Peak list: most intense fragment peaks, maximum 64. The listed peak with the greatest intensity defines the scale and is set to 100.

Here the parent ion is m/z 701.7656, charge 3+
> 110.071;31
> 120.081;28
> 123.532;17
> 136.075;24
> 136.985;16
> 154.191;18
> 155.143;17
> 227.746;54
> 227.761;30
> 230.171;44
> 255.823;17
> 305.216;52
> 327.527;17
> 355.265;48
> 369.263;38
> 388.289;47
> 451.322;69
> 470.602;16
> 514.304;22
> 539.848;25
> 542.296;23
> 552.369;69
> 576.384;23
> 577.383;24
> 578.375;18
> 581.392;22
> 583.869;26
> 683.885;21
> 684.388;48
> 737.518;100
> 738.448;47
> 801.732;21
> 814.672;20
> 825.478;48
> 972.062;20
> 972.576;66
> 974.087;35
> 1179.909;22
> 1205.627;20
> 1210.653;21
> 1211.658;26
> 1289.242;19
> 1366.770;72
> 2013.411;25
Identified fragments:
m/z 451.322: y1+
m/z 552.369: y2+
m/z 738.448: y3+
m/z 825.478: y4+
m/z 1366.770: y9+
m/z 683.885: y9++
m/z 737.518: b1+
m/z 369.263: b1++
m/z 539.848: b4++
m/z 542.296: internal PPFSL
m/z 120.081: imm. F
m/z 305.216: intact tag
Interpretation: [TMTpro]-K[TMTpro]PPFSLSWTK[TMTpro]
Reliability: 99%
PTMs: a TMTpro tag on the N-terminus, a TMTpro tag on K1 and a TMTpro tag on K10 | Molecular formula: C82[13C]21H162N16[15N]6O23 | Precursor mass error: +1.9 ppm | Share of listed intensity explained: 40% | Backbone bonds with an ion: 6 of 9 | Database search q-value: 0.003 | Organism: Homo sapiens | Measured neutral mass: 2102.275 Da

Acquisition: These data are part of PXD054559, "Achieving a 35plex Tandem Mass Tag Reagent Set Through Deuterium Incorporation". Species of origin: Homo sapiens. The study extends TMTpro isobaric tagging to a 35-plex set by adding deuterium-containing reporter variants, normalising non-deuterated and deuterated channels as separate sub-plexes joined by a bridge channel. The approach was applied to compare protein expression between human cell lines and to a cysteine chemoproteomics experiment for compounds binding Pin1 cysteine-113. The sample: material: cells. Digestion was done with trypsin. Precursor fragmentation: HCD.